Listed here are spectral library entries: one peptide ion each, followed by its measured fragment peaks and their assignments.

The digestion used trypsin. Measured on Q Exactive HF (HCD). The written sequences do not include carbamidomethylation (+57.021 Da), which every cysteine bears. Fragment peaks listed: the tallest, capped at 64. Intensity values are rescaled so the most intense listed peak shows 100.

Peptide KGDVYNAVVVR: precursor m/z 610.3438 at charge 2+
86.097 61
101.107 8 a1
104.053 7
110.072 6
129.102 67
130.086 16
131.118 37
133.043 20
136.076 14 imm(Y)
147.113 11
157.097 7
157.133 8
171.150 11 int VV-CO
175.121 32 y1
186.124 8 b2
199.143 6 int VV
199.181 10
201.124 13
203.103 7
229.118 8
232.112 13
246.127 17
257.096 17
260.108 10
274.122 79
274.187 7 y2
282.182 19
301.153 19 b3
344.144 6
346.209 9
359.173 7
372.223 13 a4
373.190 28
373.249 6 y3
400.218 11 b4
472.324 8 y4
508.720 8
543.361 13 y5
546.290 13 y10 2+
553.762 6
563.284 6 b5
598.264 7
599.270 8
601.339 10 p-H2O 2+
601.833 32 p-NH3 2+
657.405 37 y6
661.314 13
691.363 7
748.347 72
754.355 8
755.345 8
762.364 9
820.465 66 y7
847.415 89
856.410 12
875.451 8
919.536 27 y8
946.484 100
952.432 10
992.452 13
1034.564 19 y9
1045.566 9 b10
1091.582 74 y10
1106.525 7
Estimated probability: 0.99

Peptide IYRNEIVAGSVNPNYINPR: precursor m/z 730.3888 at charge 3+
159.091 12
169.096 12
175.118 23 y1
186.123 12
204.134 19
214.118 13
228.134 15 int VAG
272.171 15 y2
283.640 10
284.141 12
343.160 17
386.217 9 y3
390.213 9
437.230 23 y7 2+
469.221 10
477.222 10
499.292 13 y4
502.274 60
543.290 12 b10-H2O 2+
561.260 19
566.272 81
630.337 11
643.788 11
662.357 17 y5
676.336 16 b5
694.339 11
695.324 13
717.364 23
718.370 29
720.880 16
721.305 10
776.395 36 y6
781.358 20
789.422 28 b6
831.410 38
833.399 16
846.445 12
851.363 12
873.453 100 y7
875.446 9
888.493 36 b7
895.409 34
896.408 42
950.430 15
957.321 11
959.519 18 b8
970.459 9 y8-NH3
987.499 68 y8
995.474 11
998.471 26
1016.545 11 b9
1070.410 17
1078.469 12
1079.461 16
1085.578 26 b10-H2O
1103.579 35 b10
1121.509 17
1174.633 10
1175.485 10
1192.510 16
1193.509 40
1202.667 13 b11
1292.574 11
1316.689 22 b12
Estimated probability: 0.99

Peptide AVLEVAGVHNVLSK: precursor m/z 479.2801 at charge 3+
101.071 5
102.055 8 imm(E)
110.072 8 imm(H)
120.080 13
129.102 26 y1-H2O
130.086 10 y1-NH3
136.076 18
143.104 5
143.117 100 a2
147.112 18 y1
159.092 5
171.112 40 b2
171.148 55
175.118 14
183.113 8 int LS-H2O
185.165 9 int VL-CO
199.144 33
199.180 6
200.140 6
201.123 17 int LS
213.159 4 int VL
215.138 34 y4-NH3 2+
229.118 14 int EV
234.144 19 y2
243.133 49 int LE
244.131 4
294.181 5
327.200 4 int NVL
328.186 11
342.200 12 int VLE
347.228 7 y3
349.201 6 y6 2+
351.170 5
417.245 11
427.246 15 y8 2+
457.240 5
458.245 5
462.765 33 y9 2+
469.759 18
512.299 39
530.326 24
560.335 11 y5
567.815 22 y11-H2O 2+
576.819 26 y11 2+
578.303 4
617.325 5
629.396 26
633.361 36 y12 2+
672.380 5
677.374 5
691.390 4
697.398 27 y6
757.449 6
758.437 86
760.432 4
788.413 5
790.456 6
844.489 5
853.484 29 y8
857.501 12
906.517 4 y9-H2O
919.498 8
924.523 33 y9
1023.605 16
Estimated probability: 0.99

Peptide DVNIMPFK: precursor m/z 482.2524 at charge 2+
70.065 9 imm(P)
72.081 17 imm(V)
74.060 4
84.045 3
84.081 7 imm(K-NH3)
86.097 36 imm(L/I)
87.056 4 imm(N)
88.040 7 a1
110.071 4
120.081 17 imm(F)
127.086 6
129.102 8 y1-H2O
130.086 4 y1-NH3
136.075 10
143.117 5
147.112 13 y1
160.851 3
167.572 3
167.599 3
169.096 4
175.119 4
185.164 4
187.107 100 a2
187.121 2
187.126 4
200.139 7 int NI-CO
214.118 5 int VN
215.102 21 b2
217.134 5 int PF-CO
221.127 22
226.302 3
228.133 9 int NI
244.164 4
245.127 5 int PF
249.122 8
275.168 3
294.180 8 y2
304.031 4
316.648 3
329.144 10 b3
335.780 3
391.233 44 y3
522.273 19 y4
601.367 4
616.325 4
635.349 4
645.342 5
714.440 10
732.374 4 y6-NH3
744.421 3
749.398 37 y6
859.440 5
Estimated probability: 0.99